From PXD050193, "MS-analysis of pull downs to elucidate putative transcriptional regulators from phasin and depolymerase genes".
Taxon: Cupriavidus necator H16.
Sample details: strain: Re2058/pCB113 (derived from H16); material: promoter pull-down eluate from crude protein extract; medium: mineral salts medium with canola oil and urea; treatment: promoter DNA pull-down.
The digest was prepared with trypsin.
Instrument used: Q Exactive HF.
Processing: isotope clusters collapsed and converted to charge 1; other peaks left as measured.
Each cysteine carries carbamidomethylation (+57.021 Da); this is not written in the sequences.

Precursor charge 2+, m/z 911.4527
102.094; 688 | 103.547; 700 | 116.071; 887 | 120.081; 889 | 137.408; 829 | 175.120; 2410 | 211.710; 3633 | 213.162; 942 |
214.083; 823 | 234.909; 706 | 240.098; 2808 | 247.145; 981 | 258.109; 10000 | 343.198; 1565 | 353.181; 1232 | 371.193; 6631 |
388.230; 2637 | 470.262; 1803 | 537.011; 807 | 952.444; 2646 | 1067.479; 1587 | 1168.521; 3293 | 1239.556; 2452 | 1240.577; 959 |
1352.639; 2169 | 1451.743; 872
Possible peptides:
1. [+42.0106]-TNIVLATDGSAFSDAAAR | high
Modified residues: acetylation on the N-terminus | Error: +0.2 ppm | Explained intensity: 80% | Bond coverage: 9 of 17 | Order not fixed by the main ion series: T1-N2, G9-D14
Fragment annotation:
* 116.071 = a1
* 120.081 = imm. F
* 175.120 = y1
* 213.162 = int(IV)
* 240.098 = b2-H2O
* 258.109 = b2
* 343.198 = a3
* 353.181 = b3-H2O
* 371.193 = b3
* 388.230 = y4
* 470.262 = b4
* 952.444 = y10
* 1067.479 = y11
* 1168.521 = y12
* 1239.556 = y13
* 1352.639 = y14